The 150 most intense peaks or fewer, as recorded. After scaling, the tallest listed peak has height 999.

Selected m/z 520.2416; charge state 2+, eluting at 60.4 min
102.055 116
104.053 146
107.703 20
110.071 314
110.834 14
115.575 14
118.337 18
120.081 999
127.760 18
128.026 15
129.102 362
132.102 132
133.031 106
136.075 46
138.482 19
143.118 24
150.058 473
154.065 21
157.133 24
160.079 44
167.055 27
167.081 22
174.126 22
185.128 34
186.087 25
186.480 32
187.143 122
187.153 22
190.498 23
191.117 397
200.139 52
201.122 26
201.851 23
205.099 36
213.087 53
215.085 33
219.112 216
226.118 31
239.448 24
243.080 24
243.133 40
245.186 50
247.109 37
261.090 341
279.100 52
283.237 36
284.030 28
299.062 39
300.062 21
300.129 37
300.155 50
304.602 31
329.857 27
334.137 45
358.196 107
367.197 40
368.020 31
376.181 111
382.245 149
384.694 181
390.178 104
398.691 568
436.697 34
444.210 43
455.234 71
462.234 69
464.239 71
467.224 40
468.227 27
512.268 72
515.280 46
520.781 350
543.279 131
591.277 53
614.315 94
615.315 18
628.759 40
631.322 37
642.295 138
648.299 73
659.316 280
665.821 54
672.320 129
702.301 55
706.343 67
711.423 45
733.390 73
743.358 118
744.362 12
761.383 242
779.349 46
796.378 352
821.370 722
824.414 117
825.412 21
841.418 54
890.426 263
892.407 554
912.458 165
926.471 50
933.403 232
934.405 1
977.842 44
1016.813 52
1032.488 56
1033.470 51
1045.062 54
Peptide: FADKEGLEM
Conf.: 99%
Chemical formula: C45H70N10O16S
Error: -0.5 ppm
Intensity explained: 43%
Bonds covered: 8 of 8
Protein's organism: Homo sapiens
Observed mass: 1038.469 Da
Ions assigned:
120.081: imm F
821.370: y(7)
892.407: y(8)
150.058: y(1)
191.117: a(2)
261.090: y(2)-H2O
890.426: b(8)
761.383: b(7)
219.112: b(2)
104.053: imm M
102.055: imm E
733.390: a(7)
648.299: b(6)
462.234: b(4)
706.343: y(6)
591.277: b(5)
279.100: y(2)
300.155: internal EGL
334.137: b(3)
444.210: internal ADKE
243.133: internal LE
Likely interfering peptide: KADMNVHLL/2 at m/z 520.78, with y(1) 132.102, b(2) 200.139, y(2) 245.186, y(3) 382.245, b(6) 659.316, b(7) 796.378, y(7) 841.418, y(8) 912.458

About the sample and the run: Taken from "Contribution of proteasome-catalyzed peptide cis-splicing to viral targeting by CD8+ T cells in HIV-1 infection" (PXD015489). The sample was sourced from Homo sapiens. Recorded for this sample: strain: CD4.221 HLA-C*03:03 transfectant; material: B cell line cells; treatment: HIV-1 NL4-3 infection; extract: HLA class I-bound peptides (W6/32 immunoprecipitation). Digestion: none; peptides measured without protease treatment. Tandem mass spectra were obtained on Orbitrap Fusion Lumos.